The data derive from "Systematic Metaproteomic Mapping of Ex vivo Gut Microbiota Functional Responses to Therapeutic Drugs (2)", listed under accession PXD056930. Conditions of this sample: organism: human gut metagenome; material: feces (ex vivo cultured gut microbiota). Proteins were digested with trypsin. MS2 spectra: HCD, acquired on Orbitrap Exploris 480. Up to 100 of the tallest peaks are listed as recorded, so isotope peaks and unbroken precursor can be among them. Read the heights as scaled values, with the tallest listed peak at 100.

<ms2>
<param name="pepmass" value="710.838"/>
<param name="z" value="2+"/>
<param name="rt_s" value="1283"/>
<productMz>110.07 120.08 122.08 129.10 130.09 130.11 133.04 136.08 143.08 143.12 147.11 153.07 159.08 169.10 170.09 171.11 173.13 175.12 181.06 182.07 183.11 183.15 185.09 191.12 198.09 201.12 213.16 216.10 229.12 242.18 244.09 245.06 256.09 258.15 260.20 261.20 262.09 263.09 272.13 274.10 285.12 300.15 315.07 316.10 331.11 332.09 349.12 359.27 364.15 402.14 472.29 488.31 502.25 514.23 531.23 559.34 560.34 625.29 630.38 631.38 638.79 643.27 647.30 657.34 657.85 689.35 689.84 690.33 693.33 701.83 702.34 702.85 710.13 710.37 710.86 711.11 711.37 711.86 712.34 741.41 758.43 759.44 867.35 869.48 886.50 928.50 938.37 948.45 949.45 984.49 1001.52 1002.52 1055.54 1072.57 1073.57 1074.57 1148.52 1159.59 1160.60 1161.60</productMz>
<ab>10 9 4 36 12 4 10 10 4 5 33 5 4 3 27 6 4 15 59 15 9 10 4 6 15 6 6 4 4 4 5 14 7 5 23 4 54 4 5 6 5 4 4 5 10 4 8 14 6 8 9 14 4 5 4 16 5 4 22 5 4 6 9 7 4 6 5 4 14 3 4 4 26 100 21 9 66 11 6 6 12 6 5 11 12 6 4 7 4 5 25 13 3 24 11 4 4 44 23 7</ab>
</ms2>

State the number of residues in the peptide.
13 residues long.

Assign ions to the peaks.
147.11 y1, 260.20 y2, 359.27 y3, 488.31 y4, 559.34 y5, 630.38 y6, 758.43 y7, 886.50 y8, 1001.52 y9, 1072.57 y10, 1159.59 y11, 262.09 b2, 349.12 b3, 129.10 y1-H2O, 130.09 y1-NH3, 242.18 y2-H2O, 741.41 y7-NH3, 984.49 y9-NH3, 1055.54 y10-NH3, 198.09 b2-CH4SO, 245.06 b2-NH3, 285.12 b3-CH4SO, 331.11 b3-H2O, 332.09 b3-NH3, 402.14 b4-H2O, 701.83 parent-H2O^2, 143.08 internal AA, 159.08 internal SA, 201.12 internal EV-CO, 213.16 internal VL, 216.10 internal DQ-CO, 229.12 internal EV, 244.09 internal DQ, 256.09 internal SAD-H2O, 272.13 internal AAE, 274.10 internal SAD, 300.15 internal AEV, 130.11 y1-H2O M+1, 261.20 y2 M+1, 263.09 b2 M+1, 560.34 y5 M+1, 631.38 y6 M+1, 759.44 y7 M+1, 1073.57 y10 M+1, 1074.57 y10 M+2, 1160.60 y11 M+1, 1161.60 y11 M+2

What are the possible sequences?
- NM(+15.99)SADQQAAEVLK (0.99)